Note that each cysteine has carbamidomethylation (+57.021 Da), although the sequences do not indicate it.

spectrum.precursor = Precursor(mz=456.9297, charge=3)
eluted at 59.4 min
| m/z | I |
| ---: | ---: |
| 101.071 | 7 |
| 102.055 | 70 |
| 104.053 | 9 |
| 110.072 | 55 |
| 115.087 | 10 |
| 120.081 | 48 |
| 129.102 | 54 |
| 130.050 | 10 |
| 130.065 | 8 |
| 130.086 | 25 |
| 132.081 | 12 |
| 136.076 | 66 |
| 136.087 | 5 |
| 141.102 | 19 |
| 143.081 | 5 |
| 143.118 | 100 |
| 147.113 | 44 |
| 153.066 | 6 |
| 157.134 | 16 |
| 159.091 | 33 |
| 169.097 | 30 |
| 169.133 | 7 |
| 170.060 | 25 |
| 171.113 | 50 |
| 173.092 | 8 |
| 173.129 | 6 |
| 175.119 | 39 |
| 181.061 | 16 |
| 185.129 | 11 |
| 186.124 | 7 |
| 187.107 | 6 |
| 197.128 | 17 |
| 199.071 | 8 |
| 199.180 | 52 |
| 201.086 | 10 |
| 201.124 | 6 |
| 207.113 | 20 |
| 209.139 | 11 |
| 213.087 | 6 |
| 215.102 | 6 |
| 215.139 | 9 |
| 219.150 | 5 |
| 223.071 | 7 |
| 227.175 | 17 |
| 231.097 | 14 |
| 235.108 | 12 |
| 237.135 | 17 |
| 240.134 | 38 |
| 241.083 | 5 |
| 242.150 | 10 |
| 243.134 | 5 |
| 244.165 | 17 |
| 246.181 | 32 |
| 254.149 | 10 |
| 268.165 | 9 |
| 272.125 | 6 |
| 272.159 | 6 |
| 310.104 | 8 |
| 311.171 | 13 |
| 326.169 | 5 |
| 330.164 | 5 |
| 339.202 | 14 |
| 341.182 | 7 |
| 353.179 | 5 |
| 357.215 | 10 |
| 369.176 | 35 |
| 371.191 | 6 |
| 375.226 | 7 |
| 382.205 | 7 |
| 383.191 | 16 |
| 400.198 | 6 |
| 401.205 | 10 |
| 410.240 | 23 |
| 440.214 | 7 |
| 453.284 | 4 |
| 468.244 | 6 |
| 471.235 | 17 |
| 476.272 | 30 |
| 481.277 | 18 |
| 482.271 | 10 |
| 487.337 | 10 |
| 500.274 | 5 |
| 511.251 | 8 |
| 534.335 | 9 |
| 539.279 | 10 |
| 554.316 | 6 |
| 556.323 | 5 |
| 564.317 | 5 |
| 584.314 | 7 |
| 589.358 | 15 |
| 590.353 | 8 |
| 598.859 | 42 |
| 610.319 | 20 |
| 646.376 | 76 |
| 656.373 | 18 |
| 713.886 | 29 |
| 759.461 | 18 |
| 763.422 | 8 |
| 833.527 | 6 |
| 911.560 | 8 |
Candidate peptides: {"VAAPAAELGLTEVK": "99%"}
Elemental formula: C61H105N15O20
Error: +0.9 ppm
Intensity explained: 44%
Backbone bonds with an ion: 12 of 13
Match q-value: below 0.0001
Protein match: Enoyl-CoA hydratase (HNV28_13080, A0A7Y4HFJ1)
Location: 121-134
Labelled peaks:
m/z 102.055: imm. E
m/z 129.102: y1-H2O
m/z 130.086: y1-NH3
m/z 143.118: a2
m/z 147.113: y1
m/z 171.113: b2
m/z 240.134: internal AAP
m/z 242.150: b3
m/z 246.181: y2
m/z 254.149: internal GLT-H2O
m/z 272.125: internal AAE
m/z 272.159: internal GLT
m/z 311.171: internal AAPA
m/z 330.164: internal TEV
m/z 339.202: b4
m/z 357.215: y3-H2O
m/z 369.176: internal PAAE
m/z 371.191: internal AELG
m/z 375.226: y3
m/z 401.205: internal GLTE
m/z 410.240: b5
m/z 453.284: a6
m/z 476.272: y4
m/z 481.277: b6
m/z 539.279: internal PAAELG
m/z 564.317: y11++
m/z 589.358: y5
m/z 610.319: b7
m/z 646.376: y6
m/z 759.461: y7

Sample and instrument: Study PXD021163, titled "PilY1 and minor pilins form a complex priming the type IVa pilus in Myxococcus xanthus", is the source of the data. The sample comes from Myxococcus xanthus DK 1622. Conditions of this sample: strain: DK1622 derivative. Digestion was done with trypsin. MS/MS acquired on Q Exactive.